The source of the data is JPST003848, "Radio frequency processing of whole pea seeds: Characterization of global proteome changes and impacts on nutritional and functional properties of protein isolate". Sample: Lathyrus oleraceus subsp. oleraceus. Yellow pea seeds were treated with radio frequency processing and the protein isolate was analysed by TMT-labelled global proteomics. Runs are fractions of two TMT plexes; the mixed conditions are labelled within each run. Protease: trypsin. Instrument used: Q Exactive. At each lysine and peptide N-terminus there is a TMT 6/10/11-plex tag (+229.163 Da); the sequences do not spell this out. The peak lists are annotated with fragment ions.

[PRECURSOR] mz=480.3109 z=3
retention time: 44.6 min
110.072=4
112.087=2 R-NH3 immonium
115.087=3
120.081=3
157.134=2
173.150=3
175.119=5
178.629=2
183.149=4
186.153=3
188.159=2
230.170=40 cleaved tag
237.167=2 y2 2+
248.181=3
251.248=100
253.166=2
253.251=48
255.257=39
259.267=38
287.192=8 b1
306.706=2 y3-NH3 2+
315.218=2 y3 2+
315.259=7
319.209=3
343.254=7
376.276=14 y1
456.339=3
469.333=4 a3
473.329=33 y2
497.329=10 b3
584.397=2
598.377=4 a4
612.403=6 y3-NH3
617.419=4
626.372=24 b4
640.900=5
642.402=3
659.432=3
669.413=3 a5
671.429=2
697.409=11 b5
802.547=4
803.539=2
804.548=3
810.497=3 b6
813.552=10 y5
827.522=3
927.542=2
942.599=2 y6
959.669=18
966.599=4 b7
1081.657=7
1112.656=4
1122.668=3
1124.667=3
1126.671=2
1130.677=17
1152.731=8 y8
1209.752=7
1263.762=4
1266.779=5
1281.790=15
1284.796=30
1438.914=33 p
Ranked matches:
1. GPLEALRPK, 99%
Precursor mass error: +2.5 ppm | Intensity explained: 34% | Bond coverage: 7 of 8 | Precursor neutral mass: 1437.911 Da | Order taken from the database: P2-L3